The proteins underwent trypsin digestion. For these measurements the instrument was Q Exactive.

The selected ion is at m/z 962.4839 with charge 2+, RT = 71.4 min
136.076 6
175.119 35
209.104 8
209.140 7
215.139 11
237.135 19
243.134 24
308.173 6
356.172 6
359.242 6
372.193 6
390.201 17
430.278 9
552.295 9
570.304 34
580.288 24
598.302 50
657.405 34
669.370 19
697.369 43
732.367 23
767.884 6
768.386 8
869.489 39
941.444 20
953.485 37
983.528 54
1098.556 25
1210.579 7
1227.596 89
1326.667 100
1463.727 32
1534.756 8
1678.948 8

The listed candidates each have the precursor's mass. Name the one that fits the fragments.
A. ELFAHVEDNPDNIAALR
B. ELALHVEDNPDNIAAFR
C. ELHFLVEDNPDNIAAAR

A (ELFAHVEDNPDNIAALR).

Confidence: 99%
Ions assigned: 175.12 = y1; 209.10 = AH internal; 209.14 = HV-CO internal; 215.14 = a2; 237.14 = HV internal; 243.13 = b2; 308.17 = AHV internal; 356.17 = FAH internal; 359.24 = y3; 372.19 = b3-H2O; 390.20 = b3; 430.28 = y4; 570.30 = a5; 580.29 = b5-H2O; 598.30 = b5; 657.41 = y6; 669.37 = a6; 697.37 = b6; 732.37 = y13²⁺; 767.88 = y14²⁺; 768.39 = y14²⁺ isotope; 869.49 = y8; 941.44 = b8; 953.49 = p-H2O²⁺; 983.53 = y9; 1098.56 = y10; 1210.58 = y11-NH3; 1227.60 = y11; 1326.67 = y12; 1463.73 = y13; 1534.76 = y14